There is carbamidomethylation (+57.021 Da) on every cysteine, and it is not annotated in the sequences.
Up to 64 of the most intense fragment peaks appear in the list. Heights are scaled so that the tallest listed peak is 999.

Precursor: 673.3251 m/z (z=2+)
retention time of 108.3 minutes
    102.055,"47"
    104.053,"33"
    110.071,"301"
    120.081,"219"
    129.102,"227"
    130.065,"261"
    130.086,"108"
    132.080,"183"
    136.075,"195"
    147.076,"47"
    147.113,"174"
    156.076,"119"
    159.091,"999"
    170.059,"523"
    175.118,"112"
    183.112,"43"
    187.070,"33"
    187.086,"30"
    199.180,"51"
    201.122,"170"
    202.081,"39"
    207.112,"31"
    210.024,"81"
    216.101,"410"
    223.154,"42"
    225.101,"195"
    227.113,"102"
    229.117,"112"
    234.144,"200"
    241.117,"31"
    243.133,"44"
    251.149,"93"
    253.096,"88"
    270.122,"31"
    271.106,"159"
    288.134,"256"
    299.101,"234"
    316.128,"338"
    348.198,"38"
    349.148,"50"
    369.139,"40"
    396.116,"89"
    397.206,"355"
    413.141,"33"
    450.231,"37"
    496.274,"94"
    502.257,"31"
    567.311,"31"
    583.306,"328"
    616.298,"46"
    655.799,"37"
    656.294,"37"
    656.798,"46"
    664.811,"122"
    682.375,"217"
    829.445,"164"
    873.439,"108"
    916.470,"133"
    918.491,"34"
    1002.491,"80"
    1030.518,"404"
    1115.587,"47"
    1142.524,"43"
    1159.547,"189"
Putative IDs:
1) WENSFVSVYSK	0.99
Modified residues: none; Error: +0.5 ppm; Explained intensity: 54%; Source protein: Pre-mRNA-processing-splicing factor 8 (PRPF8, Q6P2Q9); Position in protein: 1170-1180; Observed mass: 1344.636 Da; Stretches of unproven order: none
Labelled peaks: 102.055 imm E, 120.081 imm F, 129.102 y1-H2O, 130.086 y1-NH3, 136.075 imm Y, 147.113 y1, 159.091 imm W, 202.081 int. NS, 234.144 y2, 288.134 a2, 316.128 b2, 349.148 int. NSF, 397.206 y3, 413.141 b3-NH3, 450.231 y8-NH3++, 496.274 y4, 583.306 y5, 664.811 precursor-NH3++, 682.375 y6, 829.445 y7, 916.470 y8, 1030.518 y9, 1142.524 y10-NH3, 1159.547 y10

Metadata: The sample material stems from Homo sapiens. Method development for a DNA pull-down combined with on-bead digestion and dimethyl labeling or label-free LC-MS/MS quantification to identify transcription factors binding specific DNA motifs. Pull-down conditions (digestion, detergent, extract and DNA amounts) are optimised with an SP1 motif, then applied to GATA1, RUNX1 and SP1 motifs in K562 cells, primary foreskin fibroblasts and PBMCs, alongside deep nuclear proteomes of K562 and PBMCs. The sample: strain: K562; treatment: none (nuclear proteome); extract: nuclear extract, FASP digest; method: label-free, SAX fractionation; fraction: SAX pH 6. For these spectra the fragmentation method was HCD.